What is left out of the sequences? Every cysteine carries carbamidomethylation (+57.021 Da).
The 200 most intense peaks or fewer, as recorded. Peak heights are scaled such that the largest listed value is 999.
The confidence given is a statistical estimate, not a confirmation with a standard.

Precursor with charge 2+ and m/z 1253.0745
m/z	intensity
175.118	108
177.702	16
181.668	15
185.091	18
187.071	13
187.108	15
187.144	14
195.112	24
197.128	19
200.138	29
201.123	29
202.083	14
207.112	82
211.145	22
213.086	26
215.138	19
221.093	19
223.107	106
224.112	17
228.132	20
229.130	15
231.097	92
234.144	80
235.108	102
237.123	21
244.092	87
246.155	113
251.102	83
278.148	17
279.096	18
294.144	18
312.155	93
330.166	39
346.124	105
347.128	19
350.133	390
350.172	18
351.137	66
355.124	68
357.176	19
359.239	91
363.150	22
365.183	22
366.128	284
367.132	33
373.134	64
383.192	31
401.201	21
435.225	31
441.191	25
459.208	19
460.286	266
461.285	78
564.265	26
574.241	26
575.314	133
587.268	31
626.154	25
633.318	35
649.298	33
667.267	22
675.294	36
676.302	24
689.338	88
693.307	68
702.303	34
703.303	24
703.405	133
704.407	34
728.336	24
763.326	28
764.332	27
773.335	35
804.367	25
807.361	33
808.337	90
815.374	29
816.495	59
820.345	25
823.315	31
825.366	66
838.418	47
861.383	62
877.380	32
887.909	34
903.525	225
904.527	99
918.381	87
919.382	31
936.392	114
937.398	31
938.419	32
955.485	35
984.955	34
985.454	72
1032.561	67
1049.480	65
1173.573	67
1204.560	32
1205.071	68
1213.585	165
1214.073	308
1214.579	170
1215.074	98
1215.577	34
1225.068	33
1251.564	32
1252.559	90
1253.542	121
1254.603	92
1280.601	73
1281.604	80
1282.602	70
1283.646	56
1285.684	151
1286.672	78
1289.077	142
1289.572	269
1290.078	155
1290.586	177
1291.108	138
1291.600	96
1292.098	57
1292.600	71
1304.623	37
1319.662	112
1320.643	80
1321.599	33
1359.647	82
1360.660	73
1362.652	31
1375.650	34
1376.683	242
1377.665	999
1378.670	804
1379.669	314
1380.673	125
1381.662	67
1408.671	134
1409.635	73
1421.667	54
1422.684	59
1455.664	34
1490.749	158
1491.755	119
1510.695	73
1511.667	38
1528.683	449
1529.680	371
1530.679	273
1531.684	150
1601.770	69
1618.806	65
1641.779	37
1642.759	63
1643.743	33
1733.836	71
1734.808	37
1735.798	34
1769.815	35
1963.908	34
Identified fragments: 175.118 y1; 207.112 a2; 229.130 y2-NH3; 235.108 b2; 246.155 y2; 312.155 internal DLT-H2O; 330.166 internal DLT; 346.124 internal TED; 347.128 internal TED iso1; 350.133 b3; 351.137 b3 iso1; 355.124 internal EDQ-H2O; 357.176 internal DQL; 359.239 y3; 373.134 internal EDQ; 401.201 internal ADLT; 459.208 internal DLTE; 460.286 y4; 461.285 y4 iso1; 564.265 b5; 575.314 y5; 675.294 b6-H2O; 676.302 b6-H2O iso1; 693.307 b6; 703.405 y6; 704.407 y6 iso1; 808.337 b7; 816.495 y7; 903.525 y8; 904.527 y8 iso1; 918.381 b8-H2O; 919.382 b8-H2O iso1; 936.392 b8; 937.398 b8 iso1; 1032.561 y9; 1049.480 b9
Proposed sequence: YADLTEDQLPS[Phospho]CESLKDTIAR
Match probability: 90%
PTMs: phosphorylation on S11 | Calculated monoisotopic mass: 2504.1142 Da | Intensity explained: 22% | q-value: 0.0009 | From protein: Phosphoglycerate mutase 1 (PGAM1, P18669) | Protein's organism: Homo sapiens

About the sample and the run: The origin of the sample is Homo sapiens. Experimental condition: strain: A549; material: cells; extract: PGAM1 immunoprecipitate, in-gel digest. Digested with trypsin. Data were collected with HCD fragmentation on Q Exactive HF.